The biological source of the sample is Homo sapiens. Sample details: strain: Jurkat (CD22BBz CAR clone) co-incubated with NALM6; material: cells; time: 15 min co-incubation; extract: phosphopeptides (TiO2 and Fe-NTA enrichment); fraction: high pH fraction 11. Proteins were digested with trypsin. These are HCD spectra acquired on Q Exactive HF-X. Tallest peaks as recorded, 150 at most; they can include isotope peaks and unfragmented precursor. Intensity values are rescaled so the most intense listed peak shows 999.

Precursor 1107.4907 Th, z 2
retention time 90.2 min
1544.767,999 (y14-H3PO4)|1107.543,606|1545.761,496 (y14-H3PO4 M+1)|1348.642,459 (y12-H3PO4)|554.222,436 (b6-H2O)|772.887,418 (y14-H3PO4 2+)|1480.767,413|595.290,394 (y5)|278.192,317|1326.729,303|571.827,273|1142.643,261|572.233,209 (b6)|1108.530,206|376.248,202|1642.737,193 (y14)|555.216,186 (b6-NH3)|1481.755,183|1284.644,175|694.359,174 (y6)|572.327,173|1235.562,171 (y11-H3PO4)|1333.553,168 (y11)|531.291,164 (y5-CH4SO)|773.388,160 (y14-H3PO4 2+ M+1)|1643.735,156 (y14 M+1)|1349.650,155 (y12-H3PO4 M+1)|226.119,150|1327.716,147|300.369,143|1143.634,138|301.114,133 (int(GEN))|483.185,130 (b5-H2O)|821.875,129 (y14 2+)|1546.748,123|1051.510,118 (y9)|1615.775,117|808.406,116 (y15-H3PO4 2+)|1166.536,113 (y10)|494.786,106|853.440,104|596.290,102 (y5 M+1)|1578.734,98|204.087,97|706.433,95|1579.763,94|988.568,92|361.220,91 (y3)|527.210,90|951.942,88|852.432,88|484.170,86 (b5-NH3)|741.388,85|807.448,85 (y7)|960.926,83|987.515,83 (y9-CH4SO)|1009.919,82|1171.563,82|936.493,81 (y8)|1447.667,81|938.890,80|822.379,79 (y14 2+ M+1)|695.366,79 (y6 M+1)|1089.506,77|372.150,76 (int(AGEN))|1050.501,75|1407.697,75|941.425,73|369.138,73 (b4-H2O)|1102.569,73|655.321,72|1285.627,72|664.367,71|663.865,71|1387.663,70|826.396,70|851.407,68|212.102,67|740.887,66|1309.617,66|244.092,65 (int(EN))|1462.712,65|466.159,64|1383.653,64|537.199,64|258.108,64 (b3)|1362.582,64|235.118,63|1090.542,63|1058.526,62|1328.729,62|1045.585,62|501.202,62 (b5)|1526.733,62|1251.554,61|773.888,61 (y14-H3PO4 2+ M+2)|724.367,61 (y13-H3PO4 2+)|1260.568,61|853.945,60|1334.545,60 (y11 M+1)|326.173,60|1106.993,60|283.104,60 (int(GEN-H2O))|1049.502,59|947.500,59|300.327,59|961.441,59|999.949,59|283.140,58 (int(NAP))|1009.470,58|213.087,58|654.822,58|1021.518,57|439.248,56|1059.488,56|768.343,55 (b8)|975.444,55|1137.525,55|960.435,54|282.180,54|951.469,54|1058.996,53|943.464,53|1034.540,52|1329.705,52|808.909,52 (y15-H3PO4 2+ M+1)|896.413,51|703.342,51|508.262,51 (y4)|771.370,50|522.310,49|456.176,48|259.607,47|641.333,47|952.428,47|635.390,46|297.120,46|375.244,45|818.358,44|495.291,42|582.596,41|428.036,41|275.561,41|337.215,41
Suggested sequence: EAGENAPVLS[Phospho]DDELVSM[Oxidation]SVR
Reliability: 99%
Alternatives: none
PTMs: phosphorylation on S10 and oxidation on M17 | Backbone bonds with an ion: 13 of 19 | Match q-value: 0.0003 | Protein's organism: Homo sapiens | Neutral mass: 2212.967 Da | Residues whose order the peaks leave open: E1-G3, E4-N5, P7-V8, S18-R20